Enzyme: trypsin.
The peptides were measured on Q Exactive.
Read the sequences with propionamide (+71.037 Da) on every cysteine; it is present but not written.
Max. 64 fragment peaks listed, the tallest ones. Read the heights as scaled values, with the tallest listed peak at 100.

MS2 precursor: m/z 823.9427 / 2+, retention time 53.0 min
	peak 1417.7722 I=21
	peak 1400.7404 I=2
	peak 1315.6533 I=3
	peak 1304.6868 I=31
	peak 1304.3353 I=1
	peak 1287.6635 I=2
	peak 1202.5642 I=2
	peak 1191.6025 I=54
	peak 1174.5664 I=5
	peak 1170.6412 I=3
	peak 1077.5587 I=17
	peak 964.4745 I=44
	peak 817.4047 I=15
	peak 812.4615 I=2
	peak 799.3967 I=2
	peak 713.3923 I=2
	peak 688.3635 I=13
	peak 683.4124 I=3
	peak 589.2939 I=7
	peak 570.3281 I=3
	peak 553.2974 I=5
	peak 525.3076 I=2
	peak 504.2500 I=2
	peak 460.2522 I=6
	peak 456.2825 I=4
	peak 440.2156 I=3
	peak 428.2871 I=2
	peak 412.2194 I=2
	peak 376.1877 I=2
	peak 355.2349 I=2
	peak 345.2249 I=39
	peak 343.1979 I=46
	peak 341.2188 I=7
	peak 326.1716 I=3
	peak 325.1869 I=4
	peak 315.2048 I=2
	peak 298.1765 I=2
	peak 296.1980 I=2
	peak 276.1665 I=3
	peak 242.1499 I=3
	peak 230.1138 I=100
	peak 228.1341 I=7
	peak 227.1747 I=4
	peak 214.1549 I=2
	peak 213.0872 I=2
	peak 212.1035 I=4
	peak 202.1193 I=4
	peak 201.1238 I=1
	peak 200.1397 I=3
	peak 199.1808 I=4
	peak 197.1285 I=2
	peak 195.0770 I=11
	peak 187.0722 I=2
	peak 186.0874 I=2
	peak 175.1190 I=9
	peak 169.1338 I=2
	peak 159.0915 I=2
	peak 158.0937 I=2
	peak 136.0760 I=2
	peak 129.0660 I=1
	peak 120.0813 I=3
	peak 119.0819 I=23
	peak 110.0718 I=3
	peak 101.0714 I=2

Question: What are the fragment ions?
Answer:
  230.1138 b2
  1191.6025 y10
  343.1979 b3
  964.4745 y8
  345.2249 y3
  1304.6868 y11
  1417.7722 y12
  1077.5587 y9
  817.4047 y7
  688.3635 y6
  175.1190 y1
  341.2188 int LIN
  228.1341 int IN
  589.2939 y5
  460.2522 y4
  553.2974 b5-NH3
  1174.5664 y10-NH3
  212.1035 b2-H2O
  199.1808 int LI-CO
  456.2825 b4
  325.1869 b3-H2O
  227.1747 int LI
  202.1193 a2
  570.3281 b5
  242.1499 int QL
  326.1716 b3-NH3
  683.4124 b6
  120.0813 imm. F
  200.1397 int IN-CO
  428.2871 a4
  799.3967 y7-H2O
  812.4615 b7-H2O
  214.1549 int QL-CO
  101.0714 imm. Q
  213.0872 b2-NH3
  158.0937 y1-NH3
  1400.7404 y12-NH3
  376.1877 int FEV
  1287.6635 y11-NH3
  355.2349 int QLI
  504.2500 int NLFE
  315.2048 a3

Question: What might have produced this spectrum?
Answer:
1. TQLINLFEVEDGIR	99%

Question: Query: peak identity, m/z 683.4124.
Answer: m/z 683.4124 = b6; the first 6 residues (TQLINL), charge 1+.